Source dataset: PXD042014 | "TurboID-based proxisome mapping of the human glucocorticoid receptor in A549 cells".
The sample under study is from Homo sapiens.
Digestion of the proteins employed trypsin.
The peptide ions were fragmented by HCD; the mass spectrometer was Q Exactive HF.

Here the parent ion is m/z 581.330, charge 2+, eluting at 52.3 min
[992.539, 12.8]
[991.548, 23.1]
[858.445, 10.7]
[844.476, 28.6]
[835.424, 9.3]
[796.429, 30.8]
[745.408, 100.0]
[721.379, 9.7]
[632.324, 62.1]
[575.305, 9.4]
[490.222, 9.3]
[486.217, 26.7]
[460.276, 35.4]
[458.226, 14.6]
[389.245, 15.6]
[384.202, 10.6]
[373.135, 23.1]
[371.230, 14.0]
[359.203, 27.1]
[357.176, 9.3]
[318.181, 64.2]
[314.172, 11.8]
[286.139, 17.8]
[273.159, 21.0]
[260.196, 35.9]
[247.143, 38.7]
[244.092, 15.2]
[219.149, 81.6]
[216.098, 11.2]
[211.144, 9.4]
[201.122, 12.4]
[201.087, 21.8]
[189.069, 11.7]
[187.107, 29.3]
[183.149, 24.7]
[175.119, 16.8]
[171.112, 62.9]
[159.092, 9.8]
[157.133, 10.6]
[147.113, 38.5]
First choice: AVFVLGDAELK (99%)
Mods: none
Backbone bonds with an ion: 8 of 10
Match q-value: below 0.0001
From protein: Mediator of RNA polymerase II transcription subunit 12 (MED12, Q93074)
Residues: 1226-1236
Taxon: Homo sapiens
Observed mass: 1160.645 Da
Stretches of unproven order: A1-V2, A8-E9
Annotation: y1 (147.113); b2 (171.112); int AE (201.087); int VF-CO (219.149); int GDA (244.092); int VF (247.143); y2 (260.196); int LGD (286.139); int AEL (314.172); b3 (318.181); int LGDA (357.176); y3-H2O (371.230); int GDAE (373.135); y4 (460.276); y5 (575.305); y6 (632.324); y7 (745.408); y8 (844.476); y9 (991.548)